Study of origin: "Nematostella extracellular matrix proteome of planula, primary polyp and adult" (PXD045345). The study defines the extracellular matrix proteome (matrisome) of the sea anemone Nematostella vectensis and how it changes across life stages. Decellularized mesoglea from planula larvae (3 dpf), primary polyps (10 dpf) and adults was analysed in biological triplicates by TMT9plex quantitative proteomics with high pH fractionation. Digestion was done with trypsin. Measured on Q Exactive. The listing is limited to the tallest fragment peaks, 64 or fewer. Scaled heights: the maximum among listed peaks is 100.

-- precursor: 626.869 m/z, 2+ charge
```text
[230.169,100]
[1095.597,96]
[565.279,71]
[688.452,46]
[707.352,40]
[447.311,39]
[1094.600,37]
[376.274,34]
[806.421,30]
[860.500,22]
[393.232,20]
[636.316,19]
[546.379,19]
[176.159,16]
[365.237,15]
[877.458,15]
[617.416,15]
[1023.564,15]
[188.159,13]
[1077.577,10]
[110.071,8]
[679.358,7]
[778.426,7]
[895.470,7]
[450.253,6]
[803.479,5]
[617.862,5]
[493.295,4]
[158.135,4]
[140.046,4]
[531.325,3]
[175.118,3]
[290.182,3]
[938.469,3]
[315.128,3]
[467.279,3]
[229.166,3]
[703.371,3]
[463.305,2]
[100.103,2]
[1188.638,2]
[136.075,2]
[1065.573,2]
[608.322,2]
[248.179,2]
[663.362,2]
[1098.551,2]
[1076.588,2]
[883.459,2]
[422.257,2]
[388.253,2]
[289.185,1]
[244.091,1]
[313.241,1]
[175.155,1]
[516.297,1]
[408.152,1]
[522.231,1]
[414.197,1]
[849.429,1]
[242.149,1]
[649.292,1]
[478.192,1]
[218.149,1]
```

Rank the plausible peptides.
(tmt)-YGDAAVAK(tmt) [99%]

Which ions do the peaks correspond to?
intact tag = 230.169 | b3 = 565.279 | y5 = 688.452 | b5 = 707.352 | y2 = 447.311 | y1 = 376.274 | b6 = 806.421 | y7 = 860.500 | b1 = 393.232 | b4 = 636.316 | y3 = 546.379 | a1 = 365.237 | b7 = 877.458 | y4 = 617.416 | a5 = 679.358 | a6 = 778.426 | b2 = 450.253 | y6 = 803.479 | precursor-H2O 2+ = 617.862 | internal GDAA = 315.128 | immonium Y = 136.075 | a4 = 608.322 | a2 = 422.257 | internal GDA = 244.091 | internal AAV = 242.149